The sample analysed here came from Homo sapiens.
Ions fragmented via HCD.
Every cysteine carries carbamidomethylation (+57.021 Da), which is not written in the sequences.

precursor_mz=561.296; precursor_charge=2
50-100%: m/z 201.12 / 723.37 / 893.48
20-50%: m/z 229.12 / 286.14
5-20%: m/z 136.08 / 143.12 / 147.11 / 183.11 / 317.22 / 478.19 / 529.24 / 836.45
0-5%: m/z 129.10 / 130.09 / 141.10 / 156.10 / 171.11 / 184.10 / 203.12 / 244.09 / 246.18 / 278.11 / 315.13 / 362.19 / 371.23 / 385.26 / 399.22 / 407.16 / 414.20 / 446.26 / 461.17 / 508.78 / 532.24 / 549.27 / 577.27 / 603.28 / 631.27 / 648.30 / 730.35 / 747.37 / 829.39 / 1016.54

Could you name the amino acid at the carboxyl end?
Lysine (K)

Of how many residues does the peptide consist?
Its length is 10 residues.

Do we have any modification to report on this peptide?
No modification to report.

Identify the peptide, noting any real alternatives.
1. DLGLYNEAVK: 99%

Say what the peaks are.
147.11 is y1 | 246.18 is y2 | 317.22 is y3 | 446.26 is y4 | 723.37 is y6 | 362.19 is y6++ | 836.45 is y7 | 893.48 is y8 | 229.12 is b2 | 286.14 is b3 | 399.22 is b4 | 129.10 is y1-H2O | 130.09 is y1-NH3 | 201.12 is a2 | 371.23 is a4 | 143.12 is int LG-CO | 171.11 is int LG | 244.09 is int NE | 278.11 is int YN | 315.13 is int NEA | 407.16 is int YNE | 414.20 is int NEAV | 478.19 is int YNEA | 136.08 is Imm-Y

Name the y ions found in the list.
y1, y2, y3, y4, y6, y7 and y8.

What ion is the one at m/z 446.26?
You are looking at y4 at m/z 446.26, which corresponds to the last 4 residues (EAVK), charge 1+.

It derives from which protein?
Replication protein A 14 kDa subunit (RPA3, P35244), residues 95 to 104.

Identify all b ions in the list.
b2, b3 and b4.